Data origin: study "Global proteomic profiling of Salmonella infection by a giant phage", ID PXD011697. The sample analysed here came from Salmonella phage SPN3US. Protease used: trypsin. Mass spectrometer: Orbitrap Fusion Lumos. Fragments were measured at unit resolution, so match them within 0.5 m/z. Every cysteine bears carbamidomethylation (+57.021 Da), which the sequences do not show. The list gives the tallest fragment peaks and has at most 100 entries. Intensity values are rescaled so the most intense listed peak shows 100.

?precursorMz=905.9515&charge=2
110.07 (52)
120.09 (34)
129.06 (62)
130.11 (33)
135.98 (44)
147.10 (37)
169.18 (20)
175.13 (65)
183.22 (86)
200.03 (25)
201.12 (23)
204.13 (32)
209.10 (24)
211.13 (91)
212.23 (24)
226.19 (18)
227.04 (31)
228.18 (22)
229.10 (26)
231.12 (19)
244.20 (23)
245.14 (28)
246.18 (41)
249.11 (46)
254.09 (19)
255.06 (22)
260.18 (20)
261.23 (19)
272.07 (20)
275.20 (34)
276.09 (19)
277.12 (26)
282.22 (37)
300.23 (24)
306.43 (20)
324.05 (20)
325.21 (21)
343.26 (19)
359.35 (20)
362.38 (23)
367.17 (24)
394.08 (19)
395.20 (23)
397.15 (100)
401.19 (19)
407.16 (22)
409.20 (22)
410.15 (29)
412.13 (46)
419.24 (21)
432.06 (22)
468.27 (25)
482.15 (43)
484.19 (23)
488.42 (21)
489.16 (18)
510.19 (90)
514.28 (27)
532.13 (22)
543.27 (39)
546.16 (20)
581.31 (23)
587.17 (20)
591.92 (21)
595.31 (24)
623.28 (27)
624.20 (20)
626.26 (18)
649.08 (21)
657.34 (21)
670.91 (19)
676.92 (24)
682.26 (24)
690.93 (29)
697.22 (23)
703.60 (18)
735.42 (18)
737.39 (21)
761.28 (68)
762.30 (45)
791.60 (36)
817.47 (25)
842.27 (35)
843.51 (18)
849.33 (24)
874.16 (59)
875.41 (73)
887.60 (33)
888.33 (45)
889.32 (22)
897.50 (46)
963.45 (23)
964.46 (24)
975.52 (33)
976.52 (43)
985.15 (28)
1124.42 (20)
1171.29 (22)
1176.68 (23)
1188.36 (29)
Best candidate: LPLADINAQNAM[Oxidation]MHAGK
Match confidence: probable
Lower-ranked matches: LPLADINAQNAMM[Oxidation]HAGK [unlikely]
Localization is not certain.
PTMs: oxidation on M12; Chemical formula: C76H127N23O24S2; Precursor error: +1.0 ppm; Backbone bonds with an ion: 11 of 16; Residues the ladder does not order: L1-P2, L3-D5, A8-Q9, A11-M12
Peak annotations, taking the likeliest candidate:
ion	m/z
imm H	110.07
y1-H2O	129.06
y1	147.10
a2	183.22
y2	204.13
b2	211.13
y3	275.20
a4	367.17
b4 or y4-NH3	395.20
y4	412.13
b5	510.19
y5	543.27
b6	623.28
b7	737.39
y7	761.28
y8	875.41